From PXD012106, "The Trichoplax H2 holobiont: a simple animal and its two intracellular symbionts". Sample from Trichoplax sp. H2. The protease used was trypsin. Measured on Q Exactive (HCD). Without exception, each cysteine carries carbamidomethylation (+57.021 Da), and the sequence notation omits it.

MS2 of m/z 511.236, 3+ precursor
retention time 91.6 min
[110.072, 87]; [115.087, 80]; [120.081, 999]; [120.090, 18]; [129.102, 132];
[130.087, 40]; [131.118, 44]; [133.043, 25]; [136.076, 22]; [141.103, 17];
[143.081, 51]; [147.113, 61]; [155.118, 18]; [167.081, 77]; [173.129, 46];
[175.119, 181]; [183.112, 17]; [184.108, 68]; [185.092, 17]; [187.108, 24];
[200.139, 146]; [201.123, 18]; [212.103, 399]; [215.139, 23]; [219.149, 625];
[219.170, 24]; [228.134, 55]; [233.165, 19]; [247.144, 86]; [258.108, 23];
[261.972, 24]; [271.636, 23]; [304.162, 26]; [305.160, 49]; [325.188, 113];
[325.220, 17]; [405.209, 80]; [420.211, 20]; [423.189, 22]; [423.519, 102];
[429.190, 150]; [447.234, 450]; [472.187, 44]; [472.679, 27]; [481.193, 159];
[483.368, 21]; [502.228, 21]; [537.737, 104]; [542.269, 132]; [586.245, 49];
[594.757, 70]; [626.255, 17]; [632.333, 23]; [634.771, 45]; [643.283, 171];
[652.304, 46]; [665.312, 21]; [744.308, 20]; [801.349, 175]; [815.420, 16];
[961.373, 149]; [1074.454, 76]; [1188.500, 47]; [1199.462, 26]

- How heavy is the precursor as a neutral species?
  The m/z less the proton mass (1.00728), all multiplied by 3, is 1530.686 Da.

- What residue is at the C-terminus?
  Arginine, R.

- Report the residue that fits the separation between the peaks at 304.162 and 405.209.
  The spacing of 101.047 matches threonine (T), whose residue mass is 101.048.

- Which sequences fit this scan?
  {"FVPNLCGSDHTER": 0.99}

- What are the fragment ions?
  110.072	immonium H
120.081	immonium F
133.043	immonium C(cam)
175.119	y1
184.108	int(PN-CO)
200.139	int(NL-CO)
212.103	int(PN)
219.149	a2
228.134	int(NL)
247.144	b2
271.636	y4++
304.162	y2
325.188	int(PNL)
405.209	y3
429.190	y11+++
472.187	y8-H2O++
472.679	y8-NH3++
481.193	y8++
537.737	y9++
542.269	y4
586.245	y10-NH3++
594.757	y10++
634.771	y11-NH3++
643.283	y11++
801.349	y7
961.373	y8
1074.454	y9
1188.500	y10